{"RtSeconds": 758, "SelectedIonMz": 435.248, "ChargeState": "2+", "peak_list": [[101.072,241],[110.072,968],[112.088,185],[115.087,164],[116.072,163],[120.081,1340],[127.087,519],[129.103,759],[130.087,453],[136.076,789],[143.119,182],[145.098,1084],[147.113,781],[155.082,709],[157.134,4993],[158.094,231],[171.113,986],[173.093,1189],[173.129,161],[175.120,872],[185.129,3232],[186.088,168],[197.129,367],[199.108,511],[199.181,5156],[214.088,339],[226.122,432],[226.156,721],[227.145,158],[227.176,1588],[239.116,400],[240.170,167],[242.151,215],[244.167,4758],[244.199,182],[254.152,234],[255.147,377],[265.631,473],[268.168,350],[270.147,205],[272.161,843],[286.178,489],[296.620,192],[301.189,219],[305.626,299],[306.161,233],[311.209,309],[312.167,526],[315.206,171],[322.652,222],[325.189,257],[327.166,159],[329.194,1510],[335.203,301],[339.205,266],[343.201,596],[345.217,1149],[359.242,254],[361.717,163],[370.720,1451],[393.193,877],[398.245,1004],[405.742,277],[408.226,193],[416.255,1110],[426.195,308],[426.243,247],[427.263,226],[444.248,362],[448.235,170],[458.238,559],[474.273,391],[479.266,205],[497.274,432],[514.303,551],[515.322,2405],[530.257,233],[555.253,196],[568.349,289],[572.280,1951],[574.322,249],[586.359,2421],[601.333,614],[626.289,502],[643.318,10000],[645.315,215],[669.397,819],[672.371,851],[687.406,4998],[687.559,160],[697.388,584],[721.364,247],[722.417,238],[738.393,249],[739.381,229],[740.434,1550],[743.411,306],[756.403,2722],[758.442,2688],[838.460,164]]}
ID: LLANEGPR, 99%
Chemical formula: C37H64N12O12 | Explained intensity: 31% | Bond coverage: 6 of 7 | Source protein: Mitochondrial glycine transporter YMC1 (YMC1, P32331) | Position in protein: 69-76 | Organism: Saccharomyces cerevisiae | Measured neutral mass: 868.481 Da | Stretches of unproven order: G6-P7
Annotated peaks:
- immonium R-NH3, 112.088
- y1-NH3+, 158.094
- y1+, 175.120
- a2+, 199.181
- b2+, 227.176
- y2-NH3+, 255.147
- y3-NH3+, 312.167
- y3+, 329.194
- parent-H2O++, 426.243
- y4+, 458.238
- y5-NH3+, 555.253
- y5+, 572.280
- y6-NH3+, 626.289
- y6+, 643.318
- y7-H2O+, 738.393
- y7-NH3+, 739.381
- y7+, 756.403

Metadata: This sample is of Saccharomyces cerevisiae origin. Sample details: material: mitochondria; genotype: fmp40 deletion; method: Orbitrap Exploris 480, DDA positive mode. Digest: trypsin. Ion dissociation was performed by HCD.